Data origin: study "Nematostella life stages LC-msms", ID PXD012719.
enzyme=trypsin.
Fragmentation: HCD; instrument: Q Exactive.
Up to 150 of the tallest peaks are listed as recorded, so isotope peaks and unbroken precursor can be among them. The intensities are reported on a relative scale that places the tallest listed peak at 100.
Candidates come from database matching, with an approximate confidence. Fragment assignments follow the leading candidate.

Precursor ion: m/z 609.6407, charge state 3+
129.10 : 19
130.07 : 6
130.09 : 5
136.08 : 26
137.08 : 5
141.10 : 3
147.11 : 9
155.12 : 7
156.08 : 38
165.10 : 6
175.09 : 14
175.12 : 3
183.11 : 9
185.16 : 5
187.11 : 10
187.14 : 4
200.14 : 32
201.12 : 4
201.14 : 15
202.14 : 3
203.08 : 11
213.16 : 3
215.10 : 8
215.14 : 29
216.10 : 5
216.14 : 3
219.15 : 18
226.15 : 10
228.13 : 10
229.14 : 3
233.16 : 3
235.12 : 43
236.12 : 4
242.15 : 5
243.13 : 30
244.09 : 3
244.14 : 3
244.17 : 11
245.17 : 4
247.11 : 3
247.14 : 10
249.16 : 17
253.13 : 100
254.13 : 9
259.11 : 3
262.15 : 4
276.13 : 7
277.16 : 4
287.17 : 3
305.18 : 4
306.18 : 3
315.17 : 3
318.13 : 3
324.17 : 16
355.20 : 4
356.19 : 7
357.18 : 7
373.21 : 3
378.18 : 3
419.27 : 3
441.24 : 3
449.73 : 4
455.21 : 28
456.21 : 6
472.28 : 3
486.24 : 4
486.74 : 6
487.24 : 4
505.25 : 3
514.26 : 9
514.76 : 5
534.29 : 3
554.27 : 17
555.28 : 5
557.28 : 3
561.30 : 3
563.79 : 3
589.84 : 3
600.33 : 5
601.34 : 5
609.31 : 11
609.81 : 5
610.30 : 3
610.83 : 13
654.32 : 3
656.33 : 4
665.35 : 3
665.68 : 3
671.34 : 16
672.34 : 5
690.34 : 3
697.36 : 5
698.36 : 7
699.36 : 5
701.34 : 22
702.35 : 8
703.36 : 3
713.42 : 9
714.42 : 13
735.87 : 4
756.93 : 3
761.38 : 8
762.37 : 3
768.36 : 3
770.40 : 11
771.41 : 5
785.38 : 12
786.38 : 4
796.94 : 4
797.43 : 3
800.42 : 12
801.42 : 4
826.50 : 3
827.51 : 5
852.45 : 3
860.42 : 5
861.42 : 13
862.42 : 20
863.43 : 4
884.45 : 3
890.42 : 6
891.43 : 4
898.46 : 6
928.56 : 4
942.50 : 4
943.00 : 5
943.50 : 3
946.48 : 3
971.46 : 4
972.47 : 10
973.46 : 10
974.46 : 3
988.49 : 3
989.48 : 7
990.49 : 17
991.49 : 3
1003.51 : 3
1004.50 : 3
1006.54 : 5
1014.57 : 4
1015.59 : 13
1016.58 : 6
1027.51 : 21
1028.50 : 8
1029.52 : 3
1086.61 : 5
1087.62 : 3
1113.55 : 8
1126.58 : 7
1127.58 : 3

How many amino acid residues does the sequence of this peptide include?
It has 16 residues.

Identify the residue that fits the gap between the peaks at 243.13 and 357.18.
Gap 114.05: asparagine (N), residue mass 114.04.

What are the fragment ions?
156.08 [y1]; 253.13 [y2]; 324.17 [y3]; 455.21 [y4]; 554.27 [y5]; 701.34 [y6]; 735.87 [y13 2+]; 243.13 [b2]; 357.18 [b3]; 770.40 [b7]; 898.46 [b8]; 449.73 [b8 2+]; 1027.51 [b9]; 514.26 [b9 2+]; 1126.58 [b10]; 563.79 [b10 2+]; 235.12 [y2-H2O]; 505.25 [b9-H2O 2+]; 215.14 [a2]; 378.18 [int FVM]; 671.34 [int PKTSQE]; 216.14 [a2 M+1]; 236.12 [y2-H2O M+1]; 244.14 [b2 M+1]; 254.13 [y2 M+1]; 456.21 [y4 M+1]; 514.76 [b9 2+ M+1]; 555.28 [y5 M+1]; 672.34 [int PKTSQE M+1]; 702.35 [y6 M+1]; 771.41 [b7 M+1]; 1028.50 [b9 M+1]; 1127.58 [b10 M+1]

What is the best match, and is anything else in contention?
IENPKTSQEVFVMAPH
Reliability: firm, 99%

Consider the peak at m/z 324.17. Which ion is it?
Identity of m/z 324.17: y3 - the last 3 residues (APH), charge 1+.

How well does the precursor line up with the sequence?
Theory gives m/z 609.6417; the error is then -1.6 ppm.

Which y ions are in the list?
y1, y2, y3, y4, y5, y6 and y13.